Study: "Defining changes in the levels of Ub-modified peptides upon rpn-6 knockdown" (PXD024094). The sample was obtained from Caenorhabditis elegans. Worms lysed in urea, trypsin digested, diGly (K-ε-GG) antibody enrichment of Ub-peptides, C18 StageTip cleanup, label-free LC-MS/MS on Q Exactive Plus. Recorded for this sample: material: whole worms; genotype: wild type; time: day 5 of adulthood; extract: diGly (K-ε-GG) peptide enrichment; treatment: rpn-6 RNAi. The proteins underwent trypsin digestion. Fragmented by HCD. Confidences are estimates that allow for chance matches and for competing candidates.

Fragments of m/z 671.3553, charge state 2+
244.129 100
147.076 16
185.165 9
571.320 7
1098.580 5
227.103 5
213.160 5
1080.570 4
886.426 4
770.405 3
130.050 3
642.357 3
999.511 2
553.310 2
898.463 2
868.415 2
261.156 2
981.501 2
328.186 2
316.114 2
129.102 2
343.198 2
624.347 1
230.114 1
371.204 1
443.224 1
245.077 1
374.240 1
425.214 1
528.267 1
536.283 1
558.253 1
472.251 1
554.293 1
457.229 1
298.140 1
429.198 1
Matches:
- VLDEAK(+114.04)QTVPQ	99%
Monoisotopic mass: 1340.6936 Da | Precursor error: +1.8 ppm | Matched intensity: 90% | Cleavages seen: 9 of 10 | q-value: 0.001 | From protein: RNA helicase (ddx-17, Q9XUW5) | Precursor neutral mass: 1340.696 Da | Specificity: one end was not made by the enzyme | Residues the ladder does not order: V1-L2
Identified fragments:
147.076: y1
244.129: y2
343.198: y3
213.160: b2
328.186: b3
457.229: b4
528.267: b5
770.405: b6
898.463: b7
999.511: b8
1098.580: b9
130.050: y1-NH3
227.103: y2-NH3
554.293: y5-H2O
981.501: b8-H2O
1080.570: b9-H2O
185.165: a2
230.114: internal-QT
245.077: internal-DE
316.114: internal-DEA
371.204: internal-K(+114.04)Q
425.214: internal-EAK(+114.04)-H2O
429.198: internal-LDEA
443.224: internal-EAK(+114.04)
472.251: internal-K(+114.04)QT
558.253: internal-DEAK(+114.04)
571.320: internal-K(+114.04)QTV